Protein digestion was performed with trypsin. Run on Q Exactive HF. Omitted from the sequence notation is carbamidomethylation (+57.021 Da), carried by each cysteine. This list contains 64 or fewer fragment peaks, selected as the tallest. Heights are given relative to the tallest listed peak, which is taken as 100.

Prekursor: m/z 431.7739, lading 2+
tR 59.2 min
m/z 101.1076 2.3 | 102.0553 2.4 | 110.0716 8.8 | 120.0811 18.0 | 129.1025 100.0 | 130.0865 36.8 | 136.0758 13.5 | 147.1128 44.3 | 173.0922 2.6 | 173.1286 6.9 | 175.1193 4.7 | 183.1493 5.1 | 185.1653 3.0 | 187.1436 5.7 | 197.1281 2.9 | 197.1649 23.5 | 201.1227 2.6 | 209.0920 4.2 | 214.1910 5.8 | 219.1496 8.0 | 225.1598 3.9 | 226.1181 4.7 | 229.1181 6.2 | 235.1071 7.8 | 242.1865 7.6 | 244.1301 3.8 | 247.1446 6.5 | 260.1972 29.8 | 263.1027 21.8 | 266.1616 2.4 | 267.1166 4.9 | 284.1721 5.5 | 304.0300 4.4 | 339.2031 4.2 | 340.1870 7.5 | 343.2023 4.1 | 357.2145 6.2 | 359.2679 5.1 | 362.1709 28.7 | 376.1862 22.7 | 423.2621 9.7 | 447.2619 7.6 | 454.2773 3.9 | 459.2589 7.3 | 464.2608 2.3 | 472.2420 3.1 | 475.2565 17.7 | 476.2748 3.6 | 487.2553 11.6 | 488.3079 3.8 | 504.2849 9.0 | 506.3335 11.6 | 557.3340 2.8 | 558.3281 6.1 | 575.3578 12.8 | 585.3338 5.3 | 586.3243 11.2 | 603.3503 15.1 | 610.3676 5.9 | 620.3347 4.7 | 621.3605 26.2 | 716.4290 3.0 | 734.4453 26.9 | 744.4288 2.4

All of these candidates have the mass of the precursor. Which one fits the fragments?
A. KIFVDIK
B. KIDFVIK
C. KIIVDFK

Answer B: KIDFVIK.

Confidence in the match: 99%
Ion assignments:
| m/z | ion |
|---|---|
| 101.1076 | a1 |
| 120.0811 | immonium F |
| 129.1025 | y1-H2O |
| 130.0865 | y1-NH3 |
| 147.1128 | y1 |
| 201.1227 | internal-ID-CO |
| 214.1910 | a2 |
| 219.1496 | internal-FV-CO |
| 225.1598 | b2-NH3 |
| 229.1181 | internal-ID |
| 235.1071 | internal-DF-CO |
| 242.1865 | b2 |
| 244.1301 | b4-NH3++ |
| 247.1446 | internal-FV |
| 260.1972 | y2 |
| 263.1027 | internal-DF |
| 339.2031 | b3-H2O |
| 340.1870 | b3-NH3 |
| 357.2145 | b3 |
| 359.2679 | y3 |
| 362.1709 | internal-DFV |
| 376.1862 | internal-IDF |
| 423.2621 | precursor-NH3++ |
| 475.2565 | internal-IDFV |
| 487.2553 | b4-NH3 |
| 504.2849 | b4 |
| 506.3335 | y4 |
| 575.3578 | a5 |
| 585.3338 | b5-H2O |
| 586.3243 | b5-NH3 |
| 603.3503 | b5 |
| 621.3605 | y5 |
| 716.4290 | b6 |
| 734.4453 | y6 |